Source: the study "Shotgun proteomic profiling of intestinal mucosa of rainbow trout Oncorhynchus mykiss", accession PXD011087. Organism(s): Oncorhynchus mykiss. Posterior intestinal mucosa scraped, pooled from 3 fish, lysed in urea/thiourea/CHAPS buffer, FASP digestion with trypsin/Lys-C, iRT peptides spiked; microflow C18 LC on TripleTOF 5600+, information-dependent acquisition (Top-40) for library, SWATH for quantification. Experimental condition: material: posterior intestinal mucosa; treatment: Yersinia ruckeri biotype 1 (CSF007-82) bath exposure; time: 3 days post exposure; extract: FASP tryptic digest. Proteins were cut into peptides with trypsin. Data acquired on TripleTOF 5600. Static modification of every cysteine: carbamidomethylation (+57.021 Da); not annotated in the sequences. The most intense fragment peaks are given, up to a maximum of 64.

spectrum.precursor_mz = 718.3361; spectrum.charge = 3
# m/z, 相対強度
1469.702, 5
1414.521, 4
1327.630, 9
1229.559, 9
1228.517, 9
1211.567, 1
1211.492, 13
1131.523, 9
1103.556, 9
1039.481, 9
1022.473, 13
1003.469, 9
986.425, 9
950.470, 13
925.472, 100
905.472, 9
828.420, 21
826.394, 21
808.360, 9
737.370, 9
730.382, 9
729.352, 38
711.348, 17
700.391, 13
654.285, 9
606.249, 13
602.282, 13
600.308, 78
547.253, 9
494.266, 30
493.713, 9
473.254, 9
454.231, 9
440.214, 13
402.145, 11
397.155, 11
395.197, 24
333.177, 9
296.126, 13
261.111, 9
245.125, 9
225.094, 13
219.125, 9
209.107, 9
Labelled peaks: 600.308 y5, 729.352 y6, 828.420 y7, 925.472 y8, 1327.630 y11, 225.094 b2, 395.197 b4, 494.266 b5, 826.394 b8, 986.425 b9, 493.713 b9²⁺, 1228.517 b11, 711.348 y6-H2O, 454.231 y8-H2O²⁺, 1022.473 y9-NH3, 1211.492 b11-NH3, 606.249 b11-NH3²⁺, 654.285 b12-H2O²⁺, 440.214 internal NPVE
Call: SHAVVCTACQNPVEPEAQR
Confidence: 0.99
Other contenders: none in contention
Monoisotopic mass: 2151.9790 Da | Mass error: +3.5 ppm | Bonds covered: 9 of 18 | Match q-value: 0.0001 | Source protein: Testin (LOC110524388, A0A8C7RFE1) | Protein's organism: Oncorhynchus mykiss